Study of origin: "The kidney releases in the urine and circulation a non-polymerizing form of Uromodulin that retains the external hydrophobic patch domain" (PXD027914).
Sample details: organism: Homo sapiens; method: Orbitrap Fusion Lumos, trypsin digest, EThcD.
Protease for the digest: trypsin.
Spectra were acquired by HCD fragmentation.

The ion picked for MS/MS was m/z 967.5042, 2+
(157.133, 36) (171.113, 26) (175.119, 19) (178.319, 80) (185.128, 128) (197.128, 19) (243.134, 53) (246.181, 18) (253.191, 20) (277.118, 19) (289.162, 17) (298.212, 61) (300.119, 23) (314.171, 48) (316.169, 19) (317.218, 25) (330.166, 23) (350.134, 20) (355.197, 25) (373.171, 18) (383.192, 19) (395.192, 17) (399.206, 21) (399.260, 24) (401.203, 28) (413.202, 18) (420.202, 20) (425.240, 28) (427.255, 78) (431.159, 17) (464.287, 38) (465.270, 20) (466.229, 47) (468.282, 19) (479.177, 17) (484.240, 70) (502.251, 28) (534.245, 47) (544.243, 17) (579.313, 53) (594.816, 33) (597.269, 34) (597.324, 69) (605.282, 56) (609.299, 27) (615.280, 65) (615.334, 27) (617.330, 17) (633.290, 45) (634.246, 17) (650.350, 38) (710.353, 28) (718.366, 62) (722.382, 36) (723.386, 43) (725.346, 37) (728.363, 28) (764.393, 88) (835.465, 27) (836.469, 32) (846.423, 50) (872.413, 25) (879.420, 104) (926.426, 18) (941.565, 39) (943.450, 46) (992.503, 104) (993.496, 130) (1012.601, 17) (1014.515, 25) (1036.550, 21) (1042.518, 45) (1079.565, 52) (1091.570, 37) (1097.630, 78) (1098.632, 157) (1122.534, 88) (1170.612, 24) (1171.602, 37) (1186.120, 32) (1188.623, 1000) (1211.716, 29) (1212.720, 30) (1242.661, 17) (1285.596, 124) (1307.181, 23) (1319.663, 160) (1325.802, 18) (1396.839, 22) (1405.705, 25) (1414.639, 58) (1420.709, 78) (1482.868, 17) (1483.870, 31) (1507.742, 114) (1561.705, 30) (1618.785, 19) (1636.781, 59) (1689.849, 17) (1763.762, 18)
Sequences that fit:
1. IAIESTMPVIDNGEFAVK - high
Mass error: +3.7 ppm
Bond coverage: 14 of 17
Residues the ladder does not order: I1-A2, G13-E14, V17-K18
Peaks accounted for:
1188.62 y11
1319.66 y12
185.13 b2
1507.74 y14
879.42 y8
992.50 y9
764.39 y7
1420.71 y13
427.26 b4
597.32 b6-18
298.21 b3
1636.78 y15
243.13 IE internal
314.17 AIE internal
650.35 y6
464.29 y4
1091.57 y10
1171.60 y11-17
157.13 a2
594.82 y11^2
728.36 b7-18
425.24 PVID internal
401.20 AIES internal
615.33 b6
171.11 AV internal
317.22 y3
399.26 a4
1170.61 b11
330.17 IES internal
1618.79 y15-18
197.13 PV internal
277.12 EF internal
246.18 y2